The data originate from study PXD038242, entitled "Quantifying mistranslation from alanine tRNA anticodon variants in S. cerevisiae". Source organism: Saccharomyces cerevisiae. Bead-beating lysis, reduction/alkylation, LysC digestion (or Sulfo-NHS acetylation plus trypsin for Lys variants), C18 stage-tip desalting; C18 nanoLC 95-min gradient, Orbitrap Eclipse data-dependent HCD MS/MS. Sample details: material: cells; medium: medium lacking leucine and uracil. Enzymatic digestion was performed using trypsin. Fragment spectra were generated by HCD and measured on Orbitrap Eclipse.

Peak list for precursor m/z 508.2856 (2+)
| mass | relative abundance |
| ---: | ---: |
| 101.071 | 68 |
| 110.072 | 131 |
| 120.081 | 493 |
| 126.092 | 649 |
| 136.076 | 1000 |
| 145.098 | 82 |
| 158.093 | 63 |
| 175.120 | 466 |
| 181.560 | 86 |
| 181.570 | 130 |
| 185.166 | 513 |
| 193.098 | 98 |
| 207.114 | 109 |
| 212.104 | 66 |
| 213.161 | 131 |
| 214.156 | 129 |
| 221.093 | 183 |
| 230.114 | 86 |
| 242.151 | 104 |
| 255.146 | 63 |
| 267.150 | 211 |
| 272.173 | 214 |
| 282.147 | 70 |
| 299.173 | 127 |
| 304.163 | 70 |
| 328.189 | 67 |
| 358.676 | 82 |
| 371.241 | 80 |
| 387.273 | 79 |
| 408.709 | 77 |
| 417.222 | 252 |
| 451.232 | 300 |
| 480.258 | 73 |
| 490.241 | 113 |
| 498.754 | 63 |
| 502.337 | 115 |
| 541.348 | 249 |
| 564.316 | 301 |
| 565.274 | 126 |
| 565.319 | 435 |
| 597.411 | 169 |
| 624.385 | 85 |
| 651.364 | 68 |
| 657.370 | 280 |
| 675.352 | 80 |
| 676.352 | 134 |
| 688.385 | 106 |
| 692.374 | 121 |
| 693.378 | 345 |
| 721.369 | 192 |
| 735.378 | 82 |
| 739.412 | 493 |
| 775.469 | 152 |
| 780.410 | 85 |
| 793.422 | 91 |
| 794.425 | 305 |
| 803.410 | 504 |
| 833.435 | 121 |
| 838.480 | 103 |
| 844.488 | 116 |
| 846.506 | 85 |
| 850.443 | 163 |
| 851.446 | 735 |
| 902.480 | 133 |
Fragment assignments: 185.166 a2 | 803.410 y7 | 739.412 y7-64 | 175.120 y1 | 541.348 y5 | 272.173 y2 | 902.480 y8 | 213.161 b2 | 688.385 y6 | 838.480 y8-64 | 624.385 y6-64 | 371.241 y3 | 328.189 b3 | 255.146 y2-17 | 158.093 y1-17
Possible identities:
1) IVDM(+15.99)GLVPR (prob. 0.99)
PTMs: oxidation on M4
Precursor mass error: +3.4 ppm
Intensity explained: 26%
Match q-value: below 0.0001
Protein: GPI transamidase component GAA1 (GAA1, P39012)
Protein positions: 11-19
Measured neutral mass: 1014.557 Da
Order not fixed by the main ion series: G5-L6
Further peaks fit a co-eluting peptide: YGTQIFER (2+, m/z 507.26): 221.093 b2 | 304.163 y2 | 451.232 y3 | 564.316 y4 | 692.374 y5 | 793.422 y6 | 850.443 y7